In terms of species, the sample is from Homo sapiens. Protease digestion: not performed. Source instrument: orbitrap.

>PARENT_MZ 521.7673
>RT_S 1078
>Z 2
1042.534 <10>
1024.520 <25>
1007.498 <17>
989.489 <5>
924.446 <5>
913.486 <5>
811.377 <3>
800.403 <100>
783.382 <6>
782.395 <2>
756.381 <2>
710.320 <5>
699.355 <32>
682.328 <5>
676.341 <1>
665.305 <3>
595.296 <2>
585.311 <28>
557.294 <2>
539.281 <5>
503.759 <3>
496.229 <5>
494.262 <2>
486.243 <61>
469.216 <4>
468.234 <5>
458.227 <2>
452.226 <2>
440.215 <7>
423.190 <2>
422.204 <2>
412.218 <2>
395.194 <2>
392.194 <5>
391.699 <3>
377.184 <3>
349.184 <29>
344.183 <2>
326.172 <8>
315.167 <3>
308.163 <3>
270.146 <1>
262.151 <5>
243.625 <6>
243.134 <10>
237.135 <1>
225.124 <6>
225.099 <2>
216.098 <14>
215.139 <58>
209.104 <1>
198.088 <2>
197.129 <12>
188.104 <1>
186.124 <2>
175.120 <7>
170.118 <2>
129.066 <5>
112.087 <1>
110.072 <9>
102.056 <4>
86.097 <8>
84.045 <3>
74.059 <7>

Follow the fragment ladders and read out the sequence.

Precursor (2+) at m/z 521.7673: neutral mass 1041.520 Da.

y series, read from the C-terminus, starting from water plus a proton (19.018):
y1 175.120: +156.102 = R
y2 262.151: +87.031 = S
y3 349.184: +87.033 = S
y4 486.243: +137.059 = H
y5 585.311: +99.068 = V
y6 699.355: +114.044 = N
y7 800.403: +101.048 = T
y8 913.486: +113.083 = L/I
Gap between the last y ion and the whole peptide (MH+): 129.04 = E

The b series is read from the N-terminus and starts from a proton (1.007):
b2 243.134: +242.127 = possibly E + L/I, or K + N
b3 344.183: +101.049 = T
b4 458.227: +114.044 = N
b5 557.294: +99.067 = V

The assignment is EITNVHSSR, and calculation gives its mass as 1041.520 Da. The ladders do not distinguish L from I.

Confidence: very high
Peaks accounted for: imm(T) (74.059), imm(E-H2O) (84.045), imm(L/I) (86.097), a1 (102.056), imm(H) (110.072), imm(R-NH3) (112.087), y1 (175.120), internal TN-CO (188.104), internal TN-H2O (198.088), a2 (215.139), internal TN (216.098), internal HS (225.099), b2-H2O (225.124), internal VH (237.135), b2 (243.134), y4 2+ (243.625), y2 (262.151), internal TNV (315.167), b3-H2O (326.172), b3 (344.183), y3 (349.184), y7-H2O 2+ (391.699), y7-NH3 2+ (392.194), b4-H2O (440.215), internal TNVH (452.226), b4 (458.227), y4-H2O (468.234), y4-NH3 (469.216), y4 (486.243), b5-H2O (539.281), b5 (557.294), y5 (585.311), b6-H2O (676.341), y6-NH3 (682.328), y6 (699.355), y7-H2O (782.395), y7-NH3 (783.382), y7 (800.403), y8 (913.486), parent (1042.534)